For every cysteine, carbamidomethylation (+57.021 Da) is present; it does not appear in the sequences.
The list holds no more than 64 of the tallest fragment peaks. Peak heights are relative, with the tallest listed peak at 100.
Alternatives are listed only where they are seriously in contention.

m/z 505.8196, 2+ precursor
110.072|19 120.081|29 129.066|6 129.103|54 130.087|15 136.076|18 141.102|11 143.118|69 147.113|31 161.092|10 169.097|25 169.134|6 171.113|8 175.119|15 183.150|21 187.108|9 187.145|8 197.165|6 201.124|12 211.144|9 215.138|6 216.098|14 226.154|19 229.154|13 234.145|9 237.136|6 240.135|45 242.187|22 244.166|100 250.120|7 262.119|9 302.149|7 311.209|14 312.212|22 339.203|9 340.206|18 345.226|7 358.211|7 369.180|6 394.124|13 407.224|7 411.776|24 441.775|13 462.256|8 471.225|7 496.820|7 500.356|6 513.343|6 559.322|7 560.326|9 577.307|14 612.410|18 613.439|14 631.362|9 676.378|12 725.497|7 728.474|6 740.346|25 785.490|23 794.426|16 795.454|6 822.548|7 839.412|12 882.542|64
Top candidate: KPGDILVIR (confident, 99%)
Elemental formula: C46H83N13O12; Theoretical neutral mass: 1009.6284 Da; Intensity explained: 16%; Backbone bonds with an ion: 6 of 8; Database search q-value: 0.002; Source protein: Myosin tail region-interacting protein MTI1 (BBC1, P47068); Residues: 1071-1079; Taxon: Saccharomyces cerevisiae; Measured neutral mass: 1009.625 Da; Order taken from the database: L6-I8
Ions assigned:
175.119,y1
226.154,b2
441.775,y8^2
496.820,precursor-H2O^2
500.356,y4
613.439,y5
728.474,y6
785.490,y7
882.542,y8

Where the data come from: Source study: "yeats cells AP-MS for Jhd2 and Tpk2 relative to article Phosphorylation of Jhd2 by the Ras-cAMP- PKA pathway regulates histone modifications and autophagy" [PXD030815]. Derived from Saccharomyces cerevisiae. The proteins underwent trypsin digestion. Fragmentation by HCD; spectra measured on Q Exactive HF.